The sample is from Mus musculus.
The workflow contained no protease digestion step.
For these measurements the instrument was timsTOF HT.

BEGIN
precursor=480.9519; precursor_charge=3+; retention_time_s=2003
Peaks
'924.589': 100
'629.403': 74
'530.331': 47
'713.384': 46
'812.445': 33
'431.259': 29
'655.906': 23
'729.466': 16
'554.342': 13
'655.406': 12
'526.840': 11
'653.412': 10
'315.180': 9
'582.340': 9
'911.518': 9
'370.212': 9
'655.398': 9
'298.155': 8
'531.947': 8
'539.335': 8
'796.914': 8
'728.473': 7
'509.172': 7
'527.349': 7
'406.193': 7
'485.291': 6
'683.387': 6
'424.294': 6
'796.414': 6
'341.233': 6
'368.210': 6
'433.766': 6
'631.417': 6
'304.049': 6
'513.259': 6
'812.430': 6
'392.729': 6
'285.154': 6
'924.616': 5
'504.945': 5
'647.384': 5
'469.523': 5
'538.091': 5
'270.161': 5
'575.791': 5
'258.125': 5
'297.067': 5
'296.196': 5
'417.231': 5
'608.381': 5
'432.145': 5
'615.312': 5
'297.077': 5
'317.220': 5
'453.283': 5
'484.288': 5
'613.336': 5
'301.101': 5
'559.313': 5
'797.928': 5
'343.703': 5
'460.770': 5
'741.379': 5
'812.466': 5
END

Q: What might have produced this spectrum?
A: MAWKPVVVVNGLK (very strong)

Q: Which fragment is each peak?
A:
317.220  y3
431.259  y4
530.331  y5
629.403  y6
728.473  y7
924.589  y9
526.840  y10(2+)
655.406  y12(2+)
713.384  b6
812.445  b7
911.518  b8
258.125  internal AW
296.196  internal PVV
315.180  internal WK
370.212  internal VVNG
424.294  internal KPVV
608.381  internal PVVVVN

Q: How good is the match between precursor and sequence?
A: Error in ppm: +1.1 (calculated m/z 480.9514).

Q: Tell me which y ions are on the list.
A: y3, y4, y5, y6, y7, y9, y10 and y12.

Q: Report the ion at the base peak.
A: That peak, m/z 924.589, is y9: the last 9 residues (PVVVVNGLK), charge 1+.

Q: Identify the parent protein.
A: Cytochrome P450 2D26 (Cyp2d26, Q8CIM7), residues 76 to 88.